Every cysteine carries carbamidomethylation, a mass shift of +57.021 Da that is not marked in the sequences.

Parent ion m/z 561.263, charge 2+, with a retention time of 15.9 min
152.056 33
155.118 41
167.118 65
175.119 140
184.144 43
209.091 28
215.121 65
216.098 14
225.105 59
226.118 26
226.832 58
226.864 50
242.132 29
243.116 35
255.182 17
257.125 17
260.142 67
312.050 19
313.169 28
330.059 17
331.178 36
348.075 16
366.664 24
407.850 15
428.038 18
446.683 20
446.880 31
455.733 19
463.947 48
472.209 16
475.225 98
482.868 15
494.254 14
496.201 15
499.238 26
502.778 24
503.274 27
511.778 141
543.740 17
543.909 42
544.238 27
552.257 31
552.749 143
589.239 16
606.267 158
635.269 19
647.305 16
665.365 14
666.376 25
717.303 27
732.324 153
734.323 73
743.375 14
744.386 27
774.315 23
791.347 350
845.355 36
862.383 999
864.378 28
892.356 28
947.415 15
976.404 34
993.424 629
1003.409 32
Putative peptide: KMAGQMGNER
Chance of being right: 0.99
Calculated mass: 1120.5117 Da | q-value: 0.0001 | Protein: Large ribosomal subunit protein uL3 (rplC, P60440) | Neutral mass: 1120.511 Da | Order taken from the database: G7-E9
Marked peaks: y1 (175.119) | b2-H2O (242.132) | b2-NH3 (243.116) | internal AGQ (257.125) | b2 (260.142) | b3-H2O (313.169) | b3 (331.178) | y4 (475.225) | b5-NH3 (499.238) | p-H2O(2+) (552.257) | p-NH3(2+) (552.749) | y5-NH3 (589.239) | y5 (606.267) | b6 (647.305) | y6-NH3 (717.303) | y6 (734.323) | y7-NH3 (774.315) | y7 (791.347) | y8-NH3 (845.355) | y8 (862.383) | b9 (947.415) | y9-NH3 (976.404) | y9 (993.424)
Apparently also in the isolation window: ETCPYCHR (2+), giving y3 (472.209) | y4 (635.269) | y5 (732.324) | y6 (892.356)

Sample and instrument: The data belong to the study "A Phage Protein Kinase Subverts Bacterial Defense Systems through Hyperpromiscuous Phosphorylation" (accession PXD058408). Species sampled: Escherichia coli. Sample details: material: cells. The digesting enzyme was trypsin. Method used for fragmentation: HCD.